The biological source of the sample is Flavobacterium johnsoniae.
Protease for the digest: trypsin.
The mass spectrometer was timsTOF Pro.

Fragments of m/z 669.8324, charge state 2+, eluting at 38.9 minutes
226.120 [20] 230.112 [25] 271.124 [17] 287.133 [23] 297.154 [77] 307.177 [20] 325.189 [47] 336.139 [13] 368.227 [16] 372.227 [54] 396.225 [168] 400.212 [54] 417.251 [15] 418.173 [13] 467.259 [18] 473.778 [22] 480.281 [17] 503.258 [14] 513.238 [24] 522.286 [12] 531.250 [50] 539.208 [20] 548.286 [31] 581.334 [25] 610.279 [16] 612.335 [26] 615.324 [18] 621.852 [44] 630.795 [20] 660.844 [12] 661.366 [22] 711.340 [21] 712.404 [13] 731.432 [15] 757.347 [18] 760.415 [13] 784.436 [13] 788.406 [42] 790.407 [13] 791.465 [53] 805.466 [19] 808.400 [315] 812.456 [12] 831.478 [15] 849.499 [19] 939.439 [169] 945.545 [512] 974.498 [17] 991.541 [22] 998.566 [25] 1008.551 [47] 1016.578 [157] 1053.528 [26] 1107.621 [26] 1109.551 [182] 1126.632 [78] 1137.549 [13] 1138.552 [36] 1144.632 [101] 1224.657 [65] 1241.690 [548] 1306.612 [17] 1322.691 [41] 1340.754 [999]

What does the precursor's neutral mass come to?
The value is 1337.650 Da, the product of (m/z − 1.00728) and 2.

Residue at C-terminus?
Arginine, symbol R.

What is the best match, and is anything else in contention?
#1 TQGLMPYMIER (prob. 0.99)

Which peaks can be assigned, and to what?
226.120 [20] [?] 230.112 [25] [b2] 271.124 [17] [?] 287.133 [23] [b3] 297.154 [77] [?] 307.177 [20] [?] 325.189 [47] [?] 336.139 [13] [?] 368.227 [16] [?] 372.227 [54] [?] 396.225 [168] [?] 400.212 [54] [b4] 417.251 [15] [y3] 418.173 [13] [?] 467.259 [18] [?] 473.778 [22] [?] 480.281 [17] [?] 503.258 [14] [a5] 513.238 [24] [b5-H2O] 522.286 [12] [?] 531.250 [50] [b5] 539.208 [20] [?] 548.286 [31] [y4] 581.334 [25] [?] 610.279 [16] [?] 612.335 [26] [?] 615.324 [18] [?] 621.852 [44] [?] 630.795 [20] [?] 660.844 [12] [?] 661.366 [22] [?] 711.340 [21] [y5] 712.404 [13] [?] 731.432 [15] [?] 757.347 [18] [?] 760.415 [13] [?] 784.436 [13] [?] 788.406 [42] [?] 790.407 [13] [y6-H2O] 791.465 [53] [?] 805.466 [19] [?] 808.400 [315] [y6] 812.456 [12] [?] 831.478 [15] [?] 849.499 [19] [?] 939.439 [169] [y7] 945.545 [512] [?] 974.498 [17] [?] 991.541 [22] [?] 998.566 [25] [?] 1008.551 [47] [?] 1016.578 [157] [?] 1053.528 [26] [?] 1107.621 [26] [?] 1109.551 [182] [y9] 1126.632 [78] [?] 1137.549 [13] [?] 1138.552 [36] [?] 1144.632 [101] [?] 1224.657 [65] [?] 1241.690 [548] [?] 1306.612 [17] [?] 1322.691 [41] [?] 1340.754 [999] [?]

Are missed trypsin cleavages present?
Missed cleavages: none.

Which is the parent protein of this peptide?
Acyl carrier protein phosphodiesterase (SAMN05444388_11429, A0A1M5UK53), residues 119 to 129 (other genes whose proteins hold it: 1).

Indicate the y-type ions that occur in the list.
y3, y4, y5, y6, y7 and y9.

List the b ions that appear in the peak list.
b2, b3, b4 and b5.